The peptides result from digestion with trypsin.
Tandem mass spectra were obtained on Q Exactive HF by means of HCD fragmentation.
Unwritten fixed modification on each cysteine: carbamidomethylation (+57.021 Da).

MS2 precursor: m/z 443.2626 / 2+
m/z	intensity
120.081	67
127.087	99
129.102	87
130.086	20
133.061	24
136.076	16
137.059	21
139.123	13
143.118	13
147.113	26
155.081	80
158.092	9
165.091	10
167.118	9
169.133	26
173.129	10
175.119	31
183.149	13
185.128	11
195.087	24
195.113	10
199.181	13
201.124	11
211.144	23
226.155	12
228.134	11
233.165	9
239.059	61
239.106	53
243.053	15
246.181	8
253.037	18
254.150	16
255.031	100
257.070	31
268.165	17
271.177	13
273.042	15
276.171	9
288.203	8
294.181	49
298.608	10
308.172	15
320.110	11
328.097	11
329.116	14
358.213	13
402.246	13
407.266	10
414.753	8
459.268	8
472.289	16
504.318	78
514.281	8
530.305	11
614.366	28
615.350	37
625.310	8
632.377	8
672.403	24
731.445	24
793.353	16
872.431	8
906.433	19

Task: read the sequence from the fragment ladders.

The 2+ precursor ion, m/z 443.2626, has neutral mass 884.511 Da.

y series, C-terminal end first, starting from the mass of water plus a proton (19.018):
y1 147.113: +128.095 = K
y2 294.181: +147.068 = F
y3 407.266: +113.085 = L/I
y4 504.318: +97.052 = P
y5 632.377: +128.059 = Q
y6 731.445: +99.068 = V
Final y -> MH+: 154.07 = a gap that fits G + P (order open)

b series, read from the N-terminus, starting from a proton (1.007):
b2 155.081: +154.074 = a gap that fits G + P (order open)
b3 254.150: +99.069 = V

Combined: (154.074 Da)VQPLFK. These steps give only the mass of each gap. L = Leu or Ile.

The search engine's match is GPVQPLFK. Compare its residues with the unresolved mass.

GP accounts for the 154.074 gap (calc. 154.074).
The whole peptide comes to 884.512 Da, against 884.511 measured.

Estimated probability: 99%
Assignments: a2+ = 127.087; y1-H2O+ = 129.102; b2+ = 155.081; y4+ = 504.318; imm. F = 120.081; y2+ = 294.181; y5-NH3+ = 615.350; y1+ = 147.113; y6+ = 731.445; y1-NH3+ = 130.086; b3+ = 254.150; int. PLF = 358.213; a3+ = 226.155; y3+ = 407.266; y2-H2O+ = 276.171; y7++ = 414.753; y5+ = 632.377